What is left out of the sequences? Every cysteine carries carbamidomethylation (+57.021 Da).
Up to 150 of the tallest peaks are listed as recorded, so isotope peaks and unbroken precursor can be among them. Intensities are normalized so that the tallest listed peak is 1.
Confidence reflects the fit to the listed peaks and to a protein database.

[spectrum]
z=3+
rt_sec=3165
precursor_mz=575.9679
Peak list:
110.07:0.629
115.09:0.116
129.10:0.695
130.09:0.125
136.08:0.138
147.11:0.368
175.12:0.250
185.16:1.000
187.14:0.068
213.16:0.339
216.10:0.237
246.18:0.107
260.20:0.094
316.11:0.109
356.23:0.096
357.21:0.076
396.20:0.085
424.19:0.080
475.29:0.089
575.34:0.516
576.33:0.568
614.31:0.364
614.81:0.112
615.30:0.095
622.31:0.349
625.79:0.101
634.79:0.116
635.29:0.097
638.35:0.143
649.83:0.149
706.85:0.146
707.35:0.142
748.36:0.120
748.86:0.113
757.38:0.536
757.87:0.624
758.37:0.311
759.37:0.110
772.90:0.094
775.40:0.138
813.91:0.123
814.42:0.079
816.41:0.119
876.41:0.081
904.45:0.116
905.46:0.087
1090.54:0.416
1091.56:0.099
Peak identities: 185.16: a2; 129.10: y1-H2O; 110.07: Imm-H; 757.38: y13 2+; 1090.54: y9; 147.11: y1; 614.31: y10 2+; 213.16: b2; 216.10: internal TN; 649.83: y11 2+; 706.85: y12 2+; 638.35: y5; 707.35: y12 2+ 13C; 775.40: y6; 136.08: Imm-Y; 130.09: y1-NH3; 813.91: y14 2+; 748.36: y13-H2O 2+; 904.45: y7; 748.86: y13-H2O 2+ 13C; 614.81: y10 2+ 13C; 246.18: y2; 1091.56: y9 13C; 356.23: y3-H2O; 475.29: y4; 905.46: y7 13C; 424.19: internal TNAH; 814.42: y14 2+ 13C; 357.21: y3-NH3
Matches: {"VLTNAHSVEHYTQVK": "high, 99%"}
Molecular formula: C76H120N22O24 | Theoretical neutral mass: 1724.8846 Da | Intensity explained: 64% | Bonds covered: 12 of 14 | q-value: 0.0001 | Order not shown by the fragments: S7-V8, T12-Q13

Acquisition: Protease used: trypsin. Spectra from Q Exactive.